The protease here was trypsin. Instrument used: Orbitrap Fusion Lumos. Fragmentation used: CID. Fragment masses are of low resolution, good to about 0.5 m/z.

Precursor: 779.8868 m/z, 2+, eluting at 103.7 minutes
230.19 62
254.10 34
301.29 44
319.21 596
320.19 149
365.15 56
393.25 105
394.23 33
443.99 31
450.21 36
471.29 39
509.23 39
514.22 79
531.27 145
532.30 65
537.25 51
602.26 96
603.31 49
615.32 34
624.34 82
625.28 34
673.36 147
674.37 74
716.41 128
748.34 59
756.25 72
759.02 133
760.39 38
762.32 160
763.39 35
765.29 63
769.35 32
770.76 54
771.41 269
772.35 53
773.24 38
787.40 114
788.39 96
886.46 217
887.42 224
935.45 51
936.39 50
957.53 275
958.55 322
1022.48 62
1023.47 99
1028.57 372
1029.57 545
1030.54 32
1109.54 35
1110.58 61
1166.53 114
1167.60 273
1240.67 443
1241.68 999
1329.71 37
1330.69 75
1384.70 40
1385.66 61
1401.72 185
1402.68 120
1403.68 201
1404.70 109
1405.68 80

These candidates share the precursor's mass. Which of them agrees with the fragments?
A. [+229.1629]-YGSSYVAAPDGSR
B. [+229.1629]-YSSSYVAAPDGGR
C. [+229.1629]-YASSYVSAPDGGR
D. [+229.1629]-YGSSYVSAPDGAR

A
b and y ion matches: 20 for A, 3 for B, 3 for C and 13 for D.

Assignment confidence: high
Fragment assignments: 319.21 is y3; 531.27 is y5; 602.26 is y6; 673.36 is y7; 935.45 is y9; 1022.48 is y10; 1109.54 is y11; 1166.53 is y12; 393.25 is b1; 450.21 is b2; 537.25 is b3; 624.34 is b4; 787.40 is b5; 886.46 is b6; 957.53 is b7; 1028.57 is b8; 1240.67 is b10; 1384.70 is b12; 514.22 is y5-NH3; 769.35 is b5-H2O; 509.23 is a3; 394.23 is b1 13C; 532.30 is y5 13C; 603.31 is y6 13C; 625.28 is b4 13C; 674.37 is y7 13C